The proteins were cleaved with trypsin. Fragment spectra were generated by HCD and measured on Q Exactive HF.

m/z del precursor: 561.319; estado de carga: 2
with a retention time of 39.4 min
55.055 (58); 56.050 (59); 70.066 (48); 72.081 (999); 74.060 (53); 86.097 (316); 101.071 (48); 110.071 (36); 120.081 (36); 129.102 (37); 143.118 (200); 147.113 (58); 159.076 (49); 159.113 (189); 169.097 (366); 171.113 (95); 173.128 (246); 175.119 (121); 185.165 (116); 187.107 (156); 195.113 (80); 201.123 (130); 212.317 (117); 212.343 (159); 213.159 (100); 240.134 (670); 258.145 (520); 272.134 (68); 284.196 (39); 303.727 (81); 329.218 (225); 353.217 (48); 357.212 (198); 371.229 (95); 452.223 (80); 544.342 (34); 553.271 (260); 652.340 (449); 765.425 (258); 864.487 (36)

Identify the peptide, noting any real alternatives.
VSAVIVTYNR [near certain, 99%]

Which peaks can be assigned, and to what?
* 72.081 = imm. V
* 74.060 = imm. T
* 86.097 = imm. L/I
* 143.118 = internal-AV-28
* 159.076 = internal-SA
* 159.113 = a2
* 169.097 = b2-18
* 171.113 = internal-AV
* 173.128 = internal-VT-28
* 175.119 = y1
* 185.165 = internal-VI-28
* 187.107 = b2
* 201.123 = internal-VT
* 213.159 = internal-VI
* 240.134 = b3-18
* 258.145 = b3
* 272.134 = y2-17
* 284.196 = internal-AVI
* 329.218 = a4
* 357.212 = b4
* 371.229 = internal-SAVI
* 452.223 = y3
* 553.271 = y4
* 652.340 = y5
* 765.425 = y6
* 864.487 = y7

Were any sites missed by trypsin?
Missed cleavages: none.

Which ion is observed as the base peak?
For m/z 72.081, the assignment is imm. V: the immonium ion of valine.

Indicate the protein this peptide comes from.
GT2 family (WcaE) (R53137_KAKDMLNK_00479, A0ABN9YQT5), residues 7 to 16.

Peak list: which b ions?
b2, b3 and b4.